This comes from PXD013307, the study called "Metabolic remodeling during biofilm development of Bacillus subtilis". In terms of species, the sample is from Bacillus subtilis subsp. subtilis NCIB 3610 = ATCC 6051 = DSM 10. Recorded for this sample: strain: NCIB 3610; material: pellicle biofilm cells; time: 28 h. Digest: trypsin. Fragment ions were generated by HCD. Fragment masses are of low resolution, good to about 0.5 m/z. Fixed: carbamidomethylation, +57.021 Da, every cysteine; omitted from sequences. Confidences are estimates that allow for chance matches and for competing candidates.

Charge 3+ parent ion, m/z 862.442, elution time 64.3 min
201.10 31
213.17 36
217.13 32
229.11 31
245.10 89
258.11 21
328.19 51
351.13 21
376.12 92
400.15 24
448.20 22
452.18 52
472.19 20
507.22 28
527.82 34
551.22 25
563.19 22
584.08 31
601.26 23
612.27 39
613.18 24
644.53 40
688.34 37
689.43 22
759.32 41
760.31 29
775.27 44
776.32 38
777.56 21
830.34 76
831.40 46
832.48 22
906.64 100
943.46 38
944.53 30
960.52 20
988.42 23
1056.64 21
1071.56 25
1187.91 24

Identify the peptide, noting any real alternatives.
IVDFHYPGLDEVEQLAAHVTGFK (99%)

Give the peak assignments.
213.17 is b2; 328.19 is b3; 351.13 is y3; 452.18 is y4; 472.19 is y9++; 551.22 is y5; 601.26 is y11++; 612.27 is b5; 688.34 is y6; 689.43 is y6 13C; 759.32 is y7; 775.27 is b6; 830.34 is y8; 831.40 is y8 13C; 943.46 is y9; 1071.56 is y10